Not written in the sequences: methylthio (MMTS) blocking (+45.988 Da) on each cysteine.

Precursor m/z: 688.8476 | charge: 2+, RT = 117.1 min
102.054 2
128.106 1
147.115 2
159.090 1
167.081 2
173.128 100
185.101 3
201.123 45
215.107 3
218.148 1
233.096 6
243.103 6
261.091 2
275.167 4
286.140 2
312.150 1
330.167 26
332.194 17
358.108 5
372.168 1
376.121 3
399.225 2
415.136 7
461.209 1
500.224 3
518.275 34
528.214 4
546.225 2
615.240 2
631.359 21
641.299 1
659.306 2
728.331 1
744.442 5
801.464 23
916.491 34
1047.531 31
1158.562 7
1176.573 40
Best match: SIEMDGLIWGGAK (0.99)
Formula: C61H97N15O19S | Explained intensity: 91% | Cleavages seen: 10 of 12 | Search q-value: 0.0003 | Protein match: Elongation factor 1-beta (HPBE_LOCUS12981, A0A183FWW6) | Location: 132-144 | Measured neutral mass: 1375.681 Da
Annotation:
173.128  a2
201.123  b2
1176.573  y11
916.491  y9
518.275  y5
1047.531  y10
330.167  b3
801.464  y8
631.359  y6
332.194  y4
1158.562  y11-H2O
233.096  EM-CO internal
744.442  y7
358.108  EMD-H2O internal
376.121  EMD internal
147.115  y1
102.054  immonium E
261.091  EM internal
286.140  DGL internal
615.240  b6-H2O
399.225  DGLI internal
159.090  immonium W
372.168  WGGA internal
218.148  y2
728.331  b7-H2O
461.209  b4

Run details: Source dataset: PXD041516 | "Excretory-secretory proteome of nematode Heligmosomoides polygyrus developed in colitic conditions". The sample is from Heligmosomoides polygyrus bakeri. Experimental condition: material: excretory-secretory products; time: L4 stage (6 days post infection). Cleaved with trypsin. Instrument of acquisition: LTQ Orbitrap Elite.